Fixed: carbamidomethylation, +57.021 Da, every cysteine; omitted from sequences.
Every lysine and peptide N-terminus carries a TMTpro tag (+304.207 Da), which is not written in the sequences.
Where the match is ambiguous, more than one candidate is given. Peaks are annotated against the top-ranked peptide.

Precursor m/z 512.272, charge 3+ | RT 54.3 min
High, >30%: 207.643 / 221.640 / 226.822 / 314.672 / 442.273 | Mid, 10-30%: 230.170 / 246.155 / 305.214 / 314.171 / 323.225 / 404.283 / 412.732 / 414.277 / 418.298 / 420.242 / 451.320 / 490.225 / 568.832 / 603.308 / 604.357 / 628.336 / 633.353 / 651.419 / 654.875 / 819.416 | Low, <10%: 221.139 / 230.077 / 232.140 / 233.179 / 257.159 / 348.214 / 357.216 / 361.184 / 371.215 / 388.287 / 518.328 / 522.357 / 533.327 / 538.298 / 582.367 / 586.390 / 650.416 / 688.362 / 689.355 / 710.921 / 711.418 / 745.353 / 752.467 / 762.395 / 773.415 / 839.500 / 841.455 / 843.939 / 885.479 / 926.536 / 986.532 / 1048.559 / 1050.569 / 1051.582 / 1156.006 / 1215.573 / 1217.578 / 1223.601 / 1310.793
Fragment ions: 246.16 (y2 +AR) | 361.18 (y3 +D) | 490.23 (y4 +E) | 603.31 (y5 +I) | 773.42 (y7 +GI) | 404.28 (b1 +V) | 518.33 (b2 +N) | 633.35 (b3 +D) | 762.40 (b4 +E) | 819.42 (b5 +G) | 305.21 (cleaved tag)
Leading candidate: VNDEGIIEDAR (prob. 0.99)
Modifications: only the fixed ones; Molecular formula: C58[13C]7H108N16[15N]2O24; Matched intensity: 20%; Observed mass: 1533.794 Da

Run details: The protease used was trypsin. Spectra from Orbitrap Fusion Lumos.